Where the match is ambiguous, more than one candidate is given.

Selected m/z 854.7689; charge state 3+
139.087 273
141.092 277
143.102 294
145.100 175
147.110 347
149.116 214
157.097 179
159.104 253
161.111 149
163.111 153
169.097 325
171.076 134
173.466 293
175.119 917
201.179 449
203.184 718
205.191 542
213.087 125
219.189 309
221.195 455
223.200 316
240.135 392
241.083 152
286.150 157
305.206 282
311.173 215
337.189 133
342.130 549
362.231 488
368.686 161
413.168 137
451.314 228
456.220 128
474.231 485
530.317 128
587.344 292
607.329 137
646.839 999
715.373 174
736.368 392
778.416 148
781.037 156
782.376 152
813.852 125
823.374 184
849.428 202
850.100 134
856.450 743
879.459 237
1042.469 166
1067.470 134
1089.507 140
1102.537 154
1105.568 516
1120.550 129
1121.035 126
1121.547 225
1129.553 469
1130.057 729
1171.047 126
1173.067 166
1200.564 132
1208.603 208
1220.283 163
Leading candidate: (itraq8)-RC(cam)DEC(cam)K(itraq8)PETFGLQSAR (confidence 90%)
Molecular formula: C93[13C]14H176N32[15N]2O34S2 | Mass error: -3.6 ppm | Bonds covered: 6 of 15 | Measured neutral mass: 2561.285 Da
Peak assignments: 175.119 is y1, 311.173 is b2^2+, 368.686 is b3^2+, 736.368 is b3, 778.416 is y7, 879.459 is y8, 1042.469 is y15-H2O^2+, 1105.568 is y10

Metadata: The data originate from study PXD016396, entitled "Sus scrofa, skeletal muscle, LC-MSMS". Sample: Sus scrofa domesticus. Sample conditions: run type: fraction series; strain: Duroc x Landrace x Large White crossbred; material: longissimus dorsi skeletal muscle; multiplexed diets: control (1.31% lysine), lysine deficiency (0.83% lysine), lysine rescue, pooled reference; fraction: 12. The digest was prepared with trypsin. Fragment spectra were generated by HCD and measured on Orbitrap Fusion.